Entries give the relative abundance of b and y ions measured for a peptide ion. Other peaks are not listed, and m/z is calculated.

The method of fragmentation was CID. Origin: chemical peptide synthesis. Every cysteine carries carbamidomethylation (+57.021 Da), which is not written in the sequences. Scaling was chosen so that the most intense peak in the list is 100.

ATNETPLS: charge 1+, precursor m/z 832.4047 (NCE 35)
316.187 | 31 <y3>; 416.178 | 2 <b4>; 417.234 | 11 <y4>; 517.225 | 100 <b5>;
546.277 | 2 <y5>; 614.278 | 4 <b6>; 660.320 | 4 <y6>; 727.362 | 49 <b7>

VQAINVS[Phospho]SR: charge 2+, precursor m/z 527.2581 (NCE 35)
175.119 | 10 <y1>; 228.134 | 91 <b2>; 262.151 | 7 <y2>; 299.171 | 29 <b3>;
321.634 | 38 <y5^2>; 378.176 | 3 <y6^2>; 412.255 | 18 <b4>; 413.695 | 6 <y7^2>;
429.149 | 27 <y3>; 477.724 | 18 <y8^2>; 625.367 | 10 <b6>; 642.261 | 43 <y5>;
755.345 | 48 <y6>; 826.382 | 100 <y7>

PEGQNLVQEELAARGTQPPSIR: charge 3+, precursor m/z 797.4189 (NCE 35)
284.124 | 2 <b3>; 412.183 | 5 <b4>; 506.288 | 2 <y9^2>; 526.226 | 2 <b5>;
541.807 | 4 <y10^2>; 569.341 | 5 <y5>; 577.325 | 6 <y11^2>; 633.867 | 5 <y12^2>;
639.310 | 5 <b6>; 697.399 | 3 <y6>; 698.389 | 11 <y13^2>; 738.378 | 3 <b7>;
762.910 | 12 <y14^2>; 768.394 | 7 <b14^2>; 826.939 | 34 <y15^2>; 855.468 | 4 <y8>;
866.437 | 2 <b8>; 876.474 | 59 <y16^2>; 911.458 | 2 <b17^2>; 933.016 | 24 <y17^2>;
990.037 | 41 <y18^2>; 995.479 | 1 <b9>; 1054.066 | 9 <y19^2>; 1082.607 | 100 <y10>;
1124.522 | 3 <b10>; 1147.098 | 20 <y21^2>; 1153.644 | 3 <y11>

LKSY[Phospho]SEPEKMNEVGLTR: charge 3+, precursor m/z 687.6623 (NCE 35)
242.186 | 4 <b2>; 276.167 | 2 <y2>; 329.218 | 2 <b3>; 389.251 | 2 <y3>;
443.191 | 1 <b7^2>; 446.272 | 14 <y4>; 460.237 | 2 <y8^2>; 524.284 | 7 <y9^2>;
545.341 | 16 <y5>; 572.248 | 6 <b4>; 588.806 | 4 <y10^2>; 637.332 | 36 <y11^2>;
659.280 | 11 <b5>; 674.383 | 11 <y6>; 694.302 | 1 <b11^2>; 701.853 | 2 <y12^2>;
745.369 | 4 <y13^2>; 758.823 | 7 <b12^2>; 788.426 | 36 <y7>; 808.357 | 5 <b13^2>;
836.868 | 1 <b14^2>; 866.884 | 10 <y14^2>; 885.375 | 2 <b7>; 893.410 | 3 <b15^2>;
910.400 | 100 <y15^2>; 919.467 | 23 <y8>; 943.934 | 3 <b16^2>; 974.448 | 3 <y16^2>;
1014.418 | 14 <b8>; 1047.562 | 2 <y9>; 1142.513 | 4 <b9>; 1273.553 | 3 <b10>

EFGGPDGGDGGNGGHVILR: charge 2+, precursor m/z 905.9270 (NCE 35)
288.203 | 15 <y2>; 401.287 | 35 <y3>; 490.275 | 4 <y10^2>; 500.355 | 24 <y4>;
547.789 | 1 <y11^2>; 576.299 | 1 <y12^2>; 603.241 | 15 <b6>; 604.810 | 47 <y13^2>;
637.414 | 18 <y5>; 660.262 | 3 <b7>; 662.324 | 4 <y14^2>; 694.436 | 15 <y6>;
705.787 | 1 <b16^2>; 710.850 | 51 <y15^2>; 717.284 | 6 <b8>; 739.361 | 38 <y16^2>;
751.457 | 25 <y7>; 767.871 | 56 <y17^2>; 832.311 | 24 <b9>; 841.406 | 40 <y18^2>;
865.500 | 17 <y8>; 889.332 | 19 <b10>; 922.522 | 14 <y9>; 946.354 | 3 <b11>;
979.543 | 100 <y10>; 1060.397 | 4 <b12>; 1094.570 | 18 <y11>; 1117.418 | 3 <b13>;
1151.592 | 18 <y12>; 1174.440 | 3 <b14>; 1208.613 | 82 <y13>; 1311.499 | 11 <b15>;
1323.640 | 3 <y14>; 1410.567 | 15 <b16>; 1420.693 | 6 <y15>; 1523.651 | 11 <b17>;
1534.736 | 3 <y17>; 1636.735 | 12 <b18>

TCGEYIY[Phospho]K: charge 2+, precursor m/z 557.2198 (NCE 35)
262.086 | 22 <b2>; 319.107 | 3 <b3>; 390.142 | 15 <y2>; 448.150 | 7 <b4>;
503.227 | 12 <y3>; 506.696 | 21 <y7^2>; 611.213 | 2 <b5>; 666.290 | 27 <y4>;
724.297 | 4 <b6>; 795.332 | 5 <y5>; 852.354 | 100 <y6>; 967.327 | 2 <b7>;
1012.385 | 1 <y7>